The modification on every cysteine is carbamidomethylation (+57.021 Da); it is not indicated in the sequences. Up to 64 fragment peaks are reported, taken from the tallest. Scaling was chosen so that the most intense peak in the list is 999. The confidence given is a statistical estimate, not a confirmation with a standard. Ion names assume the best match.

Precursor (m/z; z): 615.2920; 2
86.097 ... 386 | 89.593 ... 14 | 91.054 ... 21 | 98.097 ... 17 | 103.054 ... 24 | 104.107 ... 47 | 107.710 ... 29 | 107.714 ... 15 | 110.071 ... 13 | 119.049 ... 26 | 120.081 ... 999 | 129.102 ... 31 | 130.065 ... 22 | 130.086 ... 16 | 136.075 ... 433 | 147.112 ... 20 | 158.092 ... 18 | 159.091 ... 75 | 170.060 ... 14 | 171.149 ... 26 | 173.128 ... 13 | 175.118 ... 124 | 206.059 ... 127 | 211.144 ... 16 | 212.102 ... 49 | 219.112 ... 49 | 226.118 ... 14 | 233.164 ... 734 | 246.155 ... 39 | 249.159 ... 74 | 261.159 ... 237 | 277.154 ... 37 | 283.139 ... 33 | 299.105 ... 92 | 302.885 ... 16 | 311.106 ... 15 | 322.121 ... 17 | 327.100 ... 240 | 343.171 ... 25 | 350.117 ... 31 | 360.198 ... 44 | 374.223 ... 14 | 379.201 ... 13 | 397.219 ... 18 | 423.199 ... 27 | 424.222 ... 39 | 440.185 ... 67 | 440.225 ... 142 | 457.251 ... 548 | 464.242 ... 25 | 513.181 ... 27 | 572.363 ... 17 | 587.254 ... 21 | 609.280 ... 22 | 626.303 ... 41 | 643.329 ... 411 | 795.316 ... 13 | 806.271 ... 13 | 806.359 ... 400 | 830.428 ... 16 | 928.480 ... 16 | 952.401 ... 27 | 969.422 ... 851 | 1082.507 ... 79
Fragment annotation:
m/z 175.12: y(1) +R
m/z 246.16: y(2) +A
m/z 360.20: y(3) +N
m/z 457.25: y(4) +P
m/z 643.33: y(5) +W
m/z 806.36: y(6) +M(diox)
m/z 969.42: y(7) +Y
m/z 1082.51: y(8) +L
m/z 261.16: b(2) +FL
m/z 424.22: b(3) +Y
m/z 587.25: b(4) +M(diox)
m/z 158.09: y(1)-NH3
m/z 343.17: y(3)-NH3
m/z 440.23: y(4)-NH3
m/z 626.30: y(5)-NH3
m/z 952.40: y(7)-NH3
m/z 233.16: a(2)
m/z 212.10: internal PN
m/z 249.16: internal LY-CO
m/z 277.15: internal LY
m/z 283.14: internal PNA
m/z 299.11: internal YM(diox)-CO
m/z 322.12: internal M(diox)W-CO
m/z 327.10: internal YM(diox)
m/z 350.12: internal M(diox)W
m/z 440.19: internal LYM(diox)
m/z 513.18: internal YM(diox)W
m/z 86.10: imm. L/I
m/z 120.08: imm. F
m/z 136.08: imm. Y
m/z 159.09: imm. W
Candidate sequences: {"FLYM(diox)WPNAR": "probable"}
Elemental formula: C58H80N14O14S
Theoretical neutral mass: 1228.5699 Da
Mass error: -0.4 ppm
Backbone bonds with an ion: 8 of 8
Protein: Methylcrotonoyl-CoA carboxylase beta chain, mitochondrial (Mccc2, Q3ULD5)
Taxon: Mus musculus

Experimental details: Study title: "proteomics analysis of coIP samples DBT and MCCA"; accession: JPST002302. Organism of origin: Mus musculus. Conditions of this sample: treatment: anti-MCCA antibody pull-down. Peptides were generated by digestion with trypsin. The instrument was Q Exactive, and the fragmentation method was HCD.